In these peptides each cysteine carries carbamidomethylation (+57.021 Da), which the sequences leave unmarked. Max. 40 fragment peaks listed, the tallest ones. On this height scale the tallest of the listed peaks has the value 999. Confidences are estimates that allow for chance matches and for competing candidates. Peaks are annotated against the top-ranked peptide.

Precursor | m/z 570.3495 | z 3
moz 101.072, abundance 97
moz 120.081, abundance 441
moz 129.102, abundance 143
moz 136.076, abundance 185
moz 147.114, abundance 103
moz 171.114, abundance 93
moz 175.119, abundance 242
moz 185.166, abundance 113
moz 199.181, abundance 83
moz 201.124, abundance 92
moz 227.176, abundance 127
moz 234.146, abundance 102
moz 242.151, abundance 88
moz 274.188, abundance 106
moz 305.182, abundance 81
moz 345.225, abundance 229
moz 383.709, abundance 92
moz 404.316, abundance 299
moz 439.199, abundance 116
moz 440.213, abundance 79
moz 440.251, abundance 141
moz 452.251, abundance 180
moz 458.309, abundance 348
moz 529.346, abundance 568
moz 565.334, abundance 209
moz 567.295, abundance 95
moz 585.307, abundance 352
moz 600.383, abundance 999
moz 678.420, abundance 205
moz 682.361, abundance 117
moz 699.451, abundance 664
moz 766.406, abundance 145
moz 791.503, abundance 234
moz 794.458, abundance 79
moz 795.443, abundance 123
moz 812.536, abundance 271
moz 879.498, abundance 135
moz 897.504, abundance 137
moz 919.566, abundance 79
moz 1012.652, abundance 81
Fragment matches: y1 at 175.119, y2 at 274.188, y3 at 345.225, y4 at 458.309, y5 at 529.346, y6 at 600.383, y7 at 699.451, y8 at 812.536, y10 at 1012.652, b9 at 897.504, b8-H2O at 766.406, b9-H2O at 879.498, internal VA at 171.114, internal LL-CO at 199.181, internal SL at 201.124, internal LL at 227.176, internal VAA at 242.151
Candidate: TSLNPALSLLVAALAVR
Confidence: very high
Could also be: n/a
Species: Homo sapiens
Residues whose order the peaks leave open: T1-L7, S8-L9

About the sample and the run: Organism of origin: Homo sapiens. Experimental condition: material: kidney tissue; method: LC-MS/MS, Q Exactive HF. Fragmented by HCD.